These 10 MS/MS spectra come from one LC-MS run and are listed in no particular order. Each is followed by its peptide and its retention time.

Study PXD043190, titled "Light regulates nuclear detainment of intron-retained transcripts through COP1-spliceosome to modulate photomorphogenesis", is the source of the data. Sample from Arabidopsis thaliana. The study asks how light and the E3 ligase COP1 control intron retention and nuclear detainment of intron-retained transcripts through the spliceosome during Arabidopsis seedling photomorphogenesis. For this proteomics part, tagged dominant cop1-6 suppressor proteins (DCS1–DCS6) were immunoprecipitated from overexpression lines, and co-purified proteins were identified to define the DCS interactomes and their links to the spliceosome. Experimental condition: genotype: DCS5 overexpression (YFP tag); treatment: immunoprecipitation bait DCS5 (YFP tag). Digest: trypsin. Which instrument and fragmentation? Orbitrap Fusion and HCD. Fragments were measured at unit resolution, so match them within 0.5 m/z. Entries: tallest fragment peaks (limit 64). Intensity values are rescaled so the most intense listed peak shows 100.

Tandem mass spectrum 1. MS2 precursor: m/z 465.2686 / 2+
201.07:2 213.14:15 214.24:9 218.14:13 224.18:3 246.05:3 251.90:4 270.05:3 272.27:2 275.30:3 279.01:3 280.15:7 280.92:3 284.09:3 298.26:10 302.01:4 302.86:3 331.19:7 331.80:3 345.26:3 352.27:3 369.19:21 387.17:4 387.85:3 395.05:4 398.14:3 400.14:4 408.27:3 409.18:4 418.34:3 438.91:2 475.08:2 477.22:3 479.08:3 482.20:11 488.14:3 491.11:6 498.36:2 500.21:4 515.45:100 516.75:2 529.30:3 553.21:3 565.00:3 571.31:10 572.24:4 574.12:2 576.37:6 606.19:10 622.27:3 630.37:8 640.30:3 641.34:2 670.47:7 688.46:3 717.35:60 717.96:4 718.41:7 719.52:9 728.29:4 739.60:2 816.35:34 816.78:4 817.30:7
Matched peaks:
218.14 y2
331.19 y3
418.34 y4
515.45 y5
630.37 y6
717.35 y7
816.35 y8
213.14 b2
272.27 a3
571.31 a6
ID: IVSDPSIAK (almost certain)
Retention time: 30.8 min

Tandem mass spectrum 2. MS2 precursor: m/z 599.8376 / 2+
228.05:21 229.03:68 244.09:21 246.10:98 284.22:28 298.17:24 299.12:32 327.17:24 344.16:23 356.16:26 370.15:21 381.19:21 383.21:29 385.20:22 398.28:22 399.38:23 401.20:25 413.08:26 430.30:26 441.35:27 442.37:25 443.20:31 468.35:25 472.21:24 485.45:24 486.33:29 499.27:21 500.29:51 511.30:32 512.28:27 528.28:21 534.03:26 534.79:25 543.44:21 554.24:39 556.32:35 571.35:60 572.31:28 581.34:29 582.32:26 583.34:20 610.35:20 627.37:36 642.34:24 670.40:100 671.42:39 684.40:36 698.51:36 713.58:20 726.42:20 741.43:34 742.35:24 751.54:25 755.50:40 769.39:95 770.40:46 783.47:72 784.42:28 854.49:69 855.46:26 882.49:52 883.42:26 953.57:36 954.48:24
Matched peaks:
246.10 y2
430.30 y4
228.05 b3
327.17 b4
571.35 b6
670.40 b7
769.39 b8
882.49 b9
953.57 b10
511.30 y5-H2O
642.34 a7
572.31 b6+i
671.42 b7+i
770.40 b8+i
883.42 b9+i
ID: AVGVDEVVLAIN (almost certain)
Retention time: 70.8 min

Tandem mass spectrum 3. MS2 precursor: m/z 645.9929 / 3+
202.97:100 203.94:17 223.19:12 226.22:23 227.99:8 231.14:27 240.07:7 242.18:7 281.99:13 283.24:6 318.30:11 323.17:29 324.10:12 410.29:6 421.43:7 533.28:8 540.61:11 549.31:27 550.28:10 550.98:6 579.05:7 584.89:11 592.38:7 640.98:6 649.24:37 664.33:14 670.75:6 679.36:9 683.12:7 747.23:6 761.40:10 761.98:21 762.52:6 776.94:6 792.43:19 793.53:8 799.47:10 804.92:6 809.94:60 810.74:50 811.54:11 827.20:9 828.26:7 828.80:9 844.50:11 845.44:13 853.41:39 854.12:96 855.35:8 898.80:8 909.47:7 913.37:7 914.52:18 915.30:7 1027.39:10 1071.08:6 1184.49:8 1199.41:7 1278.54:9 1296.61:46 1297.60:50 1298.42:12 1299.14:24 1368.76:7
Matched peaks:
549.31 y4
664.33 y5
914.52 y7
1027.39 y8
1296.61 y11
649.24 y11^2
761.40 y13^2
809.94 y14^2
540.61 y14^3
853.41 y15^2
231.14 b2
318.30 b3
909.47 b9
844.50 y15-H2O^2
550.28 y4+i
ID: MVSPPKPGDISYDQFVR (almost certain)
Retention time: 56.6 min

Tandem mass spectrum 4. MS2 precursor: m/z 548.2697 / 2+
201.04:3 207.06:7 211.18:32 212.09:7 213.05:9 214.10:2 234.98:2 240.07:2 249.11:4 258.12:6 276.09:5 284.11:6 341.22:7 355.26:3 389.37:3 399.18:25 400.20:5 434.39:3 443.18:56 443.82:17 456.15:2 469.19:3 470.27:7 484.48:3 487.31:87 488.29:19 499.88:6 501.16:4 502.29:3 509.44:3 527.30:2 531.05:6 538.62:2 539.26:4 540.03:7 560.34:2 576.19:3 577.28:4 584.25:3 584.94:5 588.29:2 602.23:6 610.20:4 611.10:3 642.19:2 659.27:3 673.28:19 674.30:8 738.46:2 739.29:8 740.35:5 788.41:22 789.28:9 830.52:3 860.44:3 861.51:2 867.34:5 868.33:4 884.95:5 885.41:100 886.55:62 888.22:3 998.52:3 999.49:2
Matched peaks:
276.09 y2
487.31 y4
602.23 y5
673.28 y6
788.41 y7
885.41 y8
443.18 y8^2
998.52 y9
211.18 b2
258.12 y2-H2O
470.27 y4-NH3
584.25 y5-H2O
867.34 y8-H2O
488.29 y4+i
674.30 y6+i
789.28 y7+i
886.55 y8+i
999.49 y9+i
ID: PLPDADPNEK (almost certain)
Retention time: 29.7 min

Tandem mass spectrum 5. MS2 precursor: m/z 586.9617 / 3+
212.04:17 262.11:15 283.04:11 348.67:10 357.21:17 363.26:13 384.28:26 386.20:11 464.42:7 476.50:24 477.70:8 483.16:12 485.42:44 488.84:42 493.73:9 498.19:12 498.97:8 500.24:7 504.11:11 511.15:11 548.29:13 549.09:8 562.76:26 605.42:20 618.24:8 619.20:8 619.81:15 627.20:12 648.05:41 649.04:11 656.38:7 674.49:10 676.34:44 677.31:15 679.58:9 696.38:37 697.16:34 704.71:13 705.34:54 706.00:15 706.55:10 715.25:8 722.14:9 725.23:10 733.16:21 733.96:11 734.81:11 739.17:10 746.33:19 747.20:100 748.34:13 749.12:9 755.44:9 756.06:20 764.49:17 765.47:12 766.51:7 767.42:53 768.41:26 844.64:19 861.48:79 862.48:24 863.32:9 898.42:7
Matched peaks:
262.11 y2
363.26 y3
605.42 y5
676.34 y6
747.20 y7
861.48 y8
485.42 b4
696.38 b6
348.67 b6^2
767.42 b7
384.28 b7^2
898.42 b8
677.31 y6+i
748.34 y7+i
768.41 b7+i
862.48 y8+i
ID: KQDLPNAMNAAEITDK (almost certain)
Retention time: 43.6 min

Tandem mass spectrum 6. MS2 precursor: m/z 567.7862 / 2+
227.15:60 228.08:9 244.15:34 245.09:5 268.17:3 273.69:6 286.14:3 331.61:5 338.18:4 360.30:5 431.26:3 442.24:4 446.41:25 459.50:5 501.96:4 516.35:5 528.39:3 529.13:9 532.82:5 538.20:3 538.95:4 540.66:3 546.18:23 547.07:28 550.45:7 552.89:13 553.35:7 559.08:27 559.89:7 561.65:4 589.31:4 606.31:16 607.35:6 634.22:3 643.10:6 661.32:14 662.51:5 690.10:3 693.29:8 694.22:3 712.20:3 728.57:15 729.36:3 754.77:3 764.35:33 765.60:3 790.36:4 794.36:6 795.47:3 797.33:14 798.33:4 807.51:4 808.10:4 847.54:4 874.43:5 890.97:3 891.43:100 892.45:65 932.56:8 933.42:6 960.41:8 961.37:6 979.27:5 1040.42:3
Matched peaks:
338.18 y2
606.31 y6
693.29 y7
794.36 y8
891.43 y9
446.41 y9^2
244.15 b2
442.24 b4
529.13 b5
797.33 b9
960.41 b10
589.31 y6-NH3
874.43 y9-NH3
227.15 b2-NH3
559.08 prec-H2O^2
607.35 y6+i
694.22 y7+i
795.47 y8+i
798.33 b9+i
892.45 y9+i
961.37 b10+i
ID: SRPTSPGGGYR (almost certain)
Retention time: 18.8 min

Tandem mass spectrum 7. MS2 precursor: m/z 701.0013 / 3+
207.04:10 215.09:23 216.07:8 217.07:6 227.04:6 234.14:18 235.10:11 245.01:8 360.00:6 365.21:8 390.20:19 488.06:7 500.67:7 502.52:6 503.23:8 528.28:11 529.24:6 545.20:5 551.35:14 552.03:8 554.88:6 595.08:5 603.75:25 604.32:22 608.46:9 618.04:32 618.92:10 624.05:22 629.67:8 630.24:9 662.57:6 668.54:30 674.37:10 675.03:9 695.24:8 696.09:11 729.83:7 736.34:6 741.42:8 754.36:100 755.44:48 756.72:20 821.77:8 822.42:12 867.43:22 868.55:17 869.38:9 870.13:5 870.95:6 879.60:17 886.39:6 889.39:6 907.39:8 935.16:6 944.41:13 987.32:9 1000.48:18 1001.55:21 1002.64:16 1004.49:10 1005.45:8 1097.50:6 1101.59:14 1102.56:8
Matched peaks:
234.14 y2
365.21 y3
528.28 y4
754.36 y6
867.43 y7
1004.49 y8
1101.59 y9
551.35 y9^2
608.46 y10^2
729.83 y12^2
879.60 y15^2
944.41 y16^2
629.67 y16^3
1001.55 y17^2
215.09 b2
886.39 b8
1000.48 b9
500.67 b9^2
1097.50 b10
618.04 b11^2
674.37 b12^2
736.34 y6-H2O
695.24 prec-H2O^3
755.44 y6+i
1102.56 y9+i
ID: VDEDGKEINPHIPEYMSK (almost certain)
Retention time: 43.5 min

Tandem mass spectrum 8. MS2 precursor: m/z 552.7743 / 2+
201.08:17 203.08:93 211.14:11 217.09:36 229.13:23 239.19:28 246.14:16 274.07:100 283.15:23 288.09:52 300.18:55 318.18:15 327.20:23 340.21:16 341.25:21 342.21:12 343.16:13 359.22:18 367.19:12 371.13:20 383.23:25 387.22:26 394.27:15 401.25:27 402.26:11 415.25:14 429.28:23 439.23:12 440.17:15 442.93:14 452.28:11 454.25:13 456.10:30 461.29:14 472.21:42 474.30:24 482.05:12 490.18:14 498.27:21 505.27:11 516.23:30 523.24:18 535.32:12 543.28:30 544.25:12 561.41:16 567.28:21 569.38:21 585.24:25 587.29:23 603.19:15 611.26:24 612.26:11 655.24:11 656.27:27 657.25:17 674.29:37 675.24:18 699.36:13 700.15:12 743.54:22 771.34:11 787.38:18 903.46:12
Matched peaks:
318.18 y3
274.07 b3
387.22 b4
474.30 b5
603.19 b6
674.29 b7
787.38 b8
300.18 y3-H2O
585.24 b6-H2O
656.27 b7-H2O
246.14 a3
359.22 a4
203.08 b2 or y2
675.24 b7+i
ID: SDAISEALDAL (almost certain)
Retention time: 77.2 min

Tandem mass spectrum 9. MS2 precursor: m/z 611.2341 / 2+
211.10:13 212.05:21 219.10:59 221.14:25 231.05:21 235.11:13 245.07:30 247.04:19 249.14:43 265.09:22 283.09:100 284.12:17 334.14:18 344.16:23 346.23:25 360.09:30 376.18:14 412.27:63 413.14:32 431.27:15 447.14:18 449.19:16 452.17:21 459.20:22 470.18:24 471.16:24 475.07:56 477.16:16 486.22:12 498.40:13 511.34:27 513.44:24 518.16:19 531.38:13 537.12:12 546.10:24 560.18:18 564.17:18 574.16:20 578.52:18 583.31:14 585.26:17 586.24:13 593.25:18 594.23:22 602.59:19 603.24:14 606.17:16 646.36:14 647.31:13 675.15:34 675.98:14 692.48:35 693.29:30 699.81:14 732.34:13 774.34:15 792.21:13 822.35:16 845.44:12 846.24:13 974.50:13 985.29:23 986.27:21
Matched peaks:
283.09 y2
219.10 b2
334.14 b3
449.19 b4
564.17 b5
792.21 b7
265.09 y2-H2O
431.27 b4-H2O
546.10 b5-H2O
675.15 b6-H2O
774.34 b7-H2O
675.98 b6-H2O+i
ID: SMDDDEVFTY (almost certain)
Retention time: 61.0 min

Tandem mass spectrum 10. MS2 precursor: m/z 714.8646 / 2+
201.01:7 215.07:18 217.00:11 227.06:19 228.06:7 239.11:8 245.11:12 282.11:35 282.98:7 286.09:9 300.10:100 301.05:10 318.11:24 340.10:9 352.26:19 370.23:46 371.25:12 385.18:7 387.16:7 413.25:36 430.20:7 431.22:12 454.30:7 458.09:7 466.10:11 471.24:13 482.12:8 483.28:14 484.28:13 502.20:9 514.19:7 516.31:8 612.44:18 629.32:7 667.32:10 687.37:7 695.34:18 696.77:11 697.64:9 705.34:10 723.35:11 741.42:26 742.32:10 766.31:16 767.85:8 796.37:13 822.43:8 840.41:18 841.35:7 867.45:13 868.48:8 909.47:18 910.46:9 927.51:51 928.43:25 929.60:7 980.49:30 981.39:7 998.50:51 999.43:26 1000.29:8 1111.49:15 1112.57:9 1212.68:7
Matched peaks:
370.23 y3
483.28 y4
612.44 y5
741.42 y6
840.41 y7
927.51 y8
998.50 y9
1111.49 y10
1212.68 y11
217.00 b2
318.11 b3
431.22 b4
502.20 b5
215.07 y2-H2O
352.26 y3-H2O
723.35 y6-H2O
822.43 y7-H2O
909.47 y8-H2O
980.49 y9-H2O
300.10 b3-H2O
413.25 b4-H2O
371.25 y3+i
742.32 y6+i
841.35 y7+i
910.46 y8-H2O+i
981.39 y9-H2O+i
999.43 y9+i
1112.57 y10+i
ID: DTTLASVEELHTL (almost certain)
Retention time: 64.9 min